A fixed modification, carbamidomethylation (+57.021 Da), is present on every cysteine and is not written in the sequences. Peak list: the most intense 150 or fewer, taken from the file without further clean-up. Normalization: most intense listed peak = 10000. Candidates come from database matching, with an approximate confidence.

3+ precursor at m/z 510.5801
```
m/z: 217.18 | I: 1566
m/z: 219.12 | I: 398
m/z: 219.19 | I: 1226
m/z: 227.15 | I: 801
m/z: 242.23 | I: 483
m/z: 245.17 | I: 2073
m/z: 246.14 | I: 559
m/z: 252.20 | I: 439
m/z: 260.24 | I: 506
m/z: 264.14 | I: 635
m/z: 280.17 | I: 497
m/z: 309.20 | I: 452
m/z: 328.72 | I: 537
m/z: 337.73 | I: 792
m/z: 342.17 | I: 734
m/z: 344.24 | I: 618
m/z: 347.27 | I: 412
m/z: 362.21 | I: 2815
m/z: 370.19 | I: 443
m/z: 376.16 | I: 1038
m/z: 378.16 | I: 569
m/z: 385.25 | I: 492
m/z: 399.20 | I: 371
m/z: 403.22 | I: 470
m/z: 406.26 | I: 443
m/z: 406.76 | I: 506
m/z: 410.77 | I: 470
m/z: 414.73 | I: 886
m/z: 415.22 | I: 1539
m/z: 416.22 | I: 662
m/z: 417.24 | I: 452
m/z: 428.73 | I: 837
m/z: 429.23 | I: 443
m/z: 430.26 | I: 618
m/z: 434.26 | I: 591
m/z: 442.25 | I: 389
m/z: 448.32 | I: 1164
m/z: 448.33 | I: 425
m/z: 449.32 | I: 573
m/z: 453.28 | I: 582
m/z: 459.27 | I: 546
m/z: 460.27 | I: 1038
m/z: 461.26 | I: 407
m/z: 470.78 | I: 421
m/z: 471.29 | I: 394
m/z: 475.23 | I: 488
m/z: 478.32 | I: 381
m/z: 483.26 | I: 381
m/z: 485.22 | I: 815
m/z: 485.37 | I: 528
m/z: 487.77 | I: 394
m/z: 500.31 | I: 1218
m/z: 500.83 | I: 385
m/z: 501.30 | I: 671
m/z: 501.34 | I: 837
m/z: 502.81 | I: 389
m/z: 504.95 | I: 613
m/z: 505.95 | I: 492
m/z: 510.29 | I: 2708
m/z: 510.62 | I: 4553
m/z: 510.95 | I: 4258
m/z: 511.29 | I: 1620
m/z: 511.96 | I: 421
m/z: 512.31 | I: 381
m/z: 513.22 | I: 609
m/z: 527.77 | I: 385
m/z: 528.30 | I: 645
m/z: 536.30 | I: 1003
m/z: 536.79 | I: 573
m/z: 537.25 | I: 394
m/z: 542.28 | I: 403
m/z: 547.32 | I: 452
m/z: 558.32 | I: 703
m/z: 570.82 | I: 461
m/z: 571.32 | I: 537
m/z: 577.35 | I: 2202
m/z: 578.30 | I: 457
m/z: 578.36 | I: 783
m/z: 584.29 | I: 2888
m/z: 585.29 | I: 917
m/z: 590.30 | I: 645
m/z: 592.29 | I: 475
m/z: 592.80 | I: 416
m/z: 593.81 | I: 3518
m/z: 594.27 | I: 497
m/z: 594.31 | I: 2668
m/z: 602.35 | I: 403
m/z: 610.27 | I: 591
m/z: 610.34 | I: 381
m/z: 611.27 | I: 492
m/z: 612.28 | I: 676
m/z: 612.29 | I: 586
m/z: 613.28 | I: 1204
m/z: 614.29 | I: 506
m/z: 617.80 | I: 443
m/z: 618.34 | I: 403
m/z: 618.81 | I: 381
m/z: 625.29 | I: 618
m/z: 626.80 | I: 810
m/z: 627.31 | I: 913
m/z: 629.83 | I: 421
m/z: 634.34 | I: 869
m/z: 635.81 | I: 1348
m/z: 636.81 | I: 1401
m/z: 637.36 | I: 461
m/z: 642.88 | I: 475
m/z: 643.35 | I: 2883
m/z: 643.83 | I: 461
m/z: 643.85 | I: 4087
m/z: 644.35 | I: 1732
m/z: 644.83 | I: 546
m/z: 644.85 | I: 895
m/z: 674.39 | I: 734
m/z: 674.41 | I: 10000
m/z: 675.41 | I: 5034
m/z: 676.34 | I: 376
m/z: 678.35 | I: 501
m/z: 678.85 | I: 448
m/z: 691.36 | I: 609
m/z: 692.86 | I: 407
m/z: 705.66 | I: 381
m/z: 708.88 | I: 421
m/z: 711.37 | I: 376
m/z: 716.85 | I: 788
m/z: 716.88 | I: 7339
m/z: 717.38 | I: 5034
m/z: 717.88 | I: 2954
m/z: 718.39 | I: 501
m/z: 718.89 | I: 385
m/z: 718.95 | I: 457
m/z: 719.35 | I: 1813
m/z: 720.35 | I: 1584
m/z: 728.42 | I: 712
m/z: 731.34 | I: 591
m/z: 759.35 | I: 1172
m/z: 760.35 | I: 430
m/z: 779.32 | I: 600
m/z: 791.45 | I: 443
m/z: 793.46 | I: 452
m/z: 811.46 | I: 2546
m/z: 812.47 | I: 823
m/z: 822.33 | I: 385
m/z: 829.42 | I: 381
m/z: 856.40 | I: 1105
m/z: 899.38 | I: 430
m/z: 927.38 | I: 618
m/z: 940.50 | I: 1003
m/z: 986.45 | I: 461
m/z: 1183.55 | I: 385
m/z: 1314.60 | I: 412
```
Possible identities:
- PFVDMEHPETSIK [99%]
Mods: none; Molecular formula: C68H104N16O22S; Calculated mass: 1528.7232 Da; Precursor mass error: -3.1 ppm; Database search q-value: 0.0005; Protein: Proliferating cell nuclear antigen (POL30, P15873)
Peaks accounted for:
a2	217.18
b2-H2O	227.15
b2	245.17
y2	260.24
y6²⁺	337.73
b3	344.24
y3	347.27
y7²⁺	406.26
b7²⁺	428.73
y4-H2O	430.26
y4	448.32
b4	459.27
y8²⁺	470.78
y9²⁺	536.30
y5	577.35
y5 13C	578.30
b5	590.30
y10²⁺	593.81
b11-H2O²⁺	626.80
y11-H2O²⁺	634.34
b11²⁺	635.81
y11²⁺	643.35
y6	674.41
y6 13C	675.41
y12²⁺	716.88
b6	719.35
y7	811.46
y7 13C	812.47
b7	856.40
y8	940.50
b10	1183.55

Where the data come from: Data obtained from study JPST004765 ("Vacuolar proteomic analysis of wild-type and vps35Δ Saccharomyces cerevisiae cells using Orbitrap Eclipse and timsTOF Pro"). The sample was taken from Saccharomyces cerevisiae. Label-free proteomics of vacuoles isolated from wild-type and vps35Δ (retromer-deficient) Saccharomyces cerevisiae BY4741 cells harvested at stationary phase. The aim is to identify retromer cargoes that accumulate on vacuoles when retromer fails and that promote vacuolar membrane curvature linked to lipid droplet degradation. Conditions of this sample: strain: BY4741; material: isolated vacuoles; genotype: vps35 deletion; time: stationary phase. The protein sample was treated with trypsin for digestion. Fragment m/z values are accurate only to about 0.5.